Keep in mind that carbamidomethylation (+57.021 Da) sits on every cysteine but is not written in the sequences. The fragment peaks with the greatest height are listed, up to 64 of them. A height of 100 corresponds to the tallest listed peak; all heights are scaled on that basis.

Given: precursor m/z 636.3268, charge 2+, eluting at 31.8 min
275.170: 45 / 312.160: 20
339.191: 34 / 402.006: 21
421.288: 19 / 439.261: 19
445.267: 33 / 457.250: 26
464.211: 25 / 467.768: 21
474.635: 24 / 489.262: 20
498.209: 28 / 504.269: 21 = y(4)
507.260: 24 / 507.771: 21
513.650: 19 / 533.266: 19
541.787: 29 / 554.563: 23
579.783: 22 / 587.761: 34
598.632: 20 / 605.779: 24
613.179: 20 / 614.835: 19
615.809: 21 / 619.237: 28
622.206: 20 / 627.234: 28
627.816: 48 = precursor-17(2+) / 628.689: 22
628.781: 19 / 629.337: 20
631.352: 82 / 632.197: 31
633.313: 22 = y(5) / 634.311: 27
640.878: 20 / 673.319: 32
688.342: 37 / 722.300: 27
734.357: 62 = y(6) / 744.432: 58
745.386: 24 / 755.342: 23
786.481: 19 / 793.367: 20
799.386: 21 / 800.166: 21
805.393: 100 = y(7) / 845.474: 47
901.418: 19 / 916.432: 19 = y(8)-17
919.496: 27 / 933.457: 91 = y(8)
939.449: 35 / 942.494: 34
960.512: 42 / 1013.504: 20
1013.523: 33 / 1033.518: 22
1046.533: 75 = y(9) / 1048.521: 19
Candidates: {"PQIQATESEIR": 0.99}
Calculated mass: 1270.6517 Da
Error: -10.0 ppm
Matched intensity: 22%
Backbone bonds with an ion: 6 of 10

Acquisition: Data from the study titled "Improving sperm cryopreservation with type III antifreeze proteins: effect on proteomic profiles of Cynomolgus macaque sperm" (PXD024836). The study asks how antifreeze protein III (AFP III) protects cynomolgus macaque sperm during cryopreservation. Sperm proteomes of three groups were compared: fresh sperm, sperm frozen-thawed without AFP III, and sperm frozen-thawed with 0.1 µg/ml AFP III. Proteins were cut into peptides with trypsin. Acquired on timsTOF Pro.